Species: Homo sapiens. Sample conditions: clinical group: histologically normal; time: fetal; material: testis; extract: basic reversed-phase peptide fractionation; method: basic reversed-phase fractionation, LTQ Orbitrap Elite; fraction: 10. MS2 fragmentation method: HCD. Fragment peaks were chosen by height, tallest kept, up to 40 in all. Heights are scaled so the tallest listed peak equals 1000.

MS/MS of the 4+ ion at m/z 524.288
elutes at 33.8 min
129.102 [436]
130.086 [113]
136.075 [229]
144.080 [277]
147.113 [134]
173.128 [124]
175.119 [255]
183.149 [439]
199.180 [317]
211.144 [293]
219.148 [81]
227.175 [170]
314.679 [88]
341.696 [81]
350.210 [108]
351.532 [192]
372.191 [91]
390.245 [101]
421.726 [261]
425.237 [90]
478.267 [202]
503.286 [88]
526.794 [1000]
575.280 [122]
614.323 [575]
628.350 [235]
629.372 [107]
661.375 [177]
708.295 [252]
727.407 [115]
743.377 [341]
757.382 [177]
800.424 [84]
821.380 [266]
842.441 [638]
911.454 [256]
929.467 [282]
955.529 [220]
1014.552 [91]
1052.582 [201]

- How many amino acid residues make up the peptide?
  Residues: 18.

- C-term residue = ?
  R = arginine.

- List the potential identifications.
  LRETNLDSLPLVDTHSKR (99%)

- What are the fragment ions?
  * 175.12 = y(1)
* 183.15 = internal LP-CO
* 211.14 = internal LP
* 314.68 = y(5) 2+
* 351.53 = y(9) 3+
* 372.19 = y(6) 2+
* 390.25 = y(3)
* 425.24 = internal PLVD
* 478.27 = y(8) 2+
* 526.79 = y(9) 2+
* 614.32 = b(5)
* 628.35 = y(5)
* 727.41 = b(6)
* 743.38 = y(6)
* 842.44 = b(7)
* 911.45 = b(8)-H2O
* 929.47 = b(8)
* 955.53 = y(8)
* 1052.58 = y(9)

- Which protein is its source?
  Vimentin (VIM, P08670), residues 423 to 440.

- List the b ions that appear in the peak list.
  b5, b6, b7 and b8.